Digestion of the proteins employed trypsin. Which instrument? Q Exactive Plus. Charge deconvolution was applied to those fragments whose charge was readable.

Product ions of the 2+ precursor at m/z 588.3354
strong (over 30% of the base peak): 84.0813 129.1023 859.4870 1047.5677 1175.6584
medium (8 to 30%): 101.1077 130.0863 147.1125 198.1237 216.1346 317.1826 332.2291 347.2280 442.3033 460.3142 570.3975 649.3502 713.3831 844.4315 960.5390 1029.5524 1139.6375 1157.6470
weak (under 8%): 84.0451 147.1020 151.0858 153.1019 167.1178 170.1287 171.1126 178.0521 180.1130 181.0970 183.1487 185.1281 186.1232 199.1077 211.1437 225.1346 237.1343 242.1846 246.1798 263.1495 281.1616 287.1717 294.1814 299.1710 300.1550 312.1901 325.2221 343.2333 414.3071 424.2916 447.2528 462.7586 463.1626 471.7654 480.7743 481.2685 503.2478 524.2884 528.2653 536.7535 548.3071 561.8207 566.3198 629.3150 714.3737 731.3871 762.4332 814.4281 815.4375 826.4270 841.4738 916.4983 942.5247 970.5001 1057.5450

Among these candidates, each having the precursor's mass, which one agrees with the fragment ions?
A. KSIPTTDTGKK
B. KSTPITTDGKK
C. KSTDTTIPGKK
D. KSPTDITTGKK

Final answer: B, KSTPITTDGKK. The b and y ion matches total 11 for A, 15 for B, 11 for C and 10 for D.

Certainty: very high, 99%
Ion assignments: immonium K-17 = 84.0813, a1 = 101.1077, y1-18 = 129.1023, y1-17 = 130.0863, y1 = 147.1125, internal PI-28 = 183.1487, internal GK = 186.1232, b2-18 = 198.1237, b2-17 = 199.1077, internal PI = 211.1437, b2 = 216.1346, internal TPI-18 = 294.1814, b3-18 = 299.1710, b3-17 = 300.1550, internal TPI = 312.1901, b3 = 317.1826, y3 = 332.2291, y4 = 447.2528, y9-18^2 = 471.7654, y9^2 = 480.7743, y10^2 = 524.2884, internal PITTD = 528.2653, y5 = 548.3071, y6 = 649.3502, y7 = 762.4332, b8-18 = 826.4270, y8-18 = 841.4738, b8 = 844.4315, y8 = 859.4870, y9-18 = 942.5247, y9 = 960.5390, b10 = 1029.5524, y10 = 1047.5677, p = 1175.6584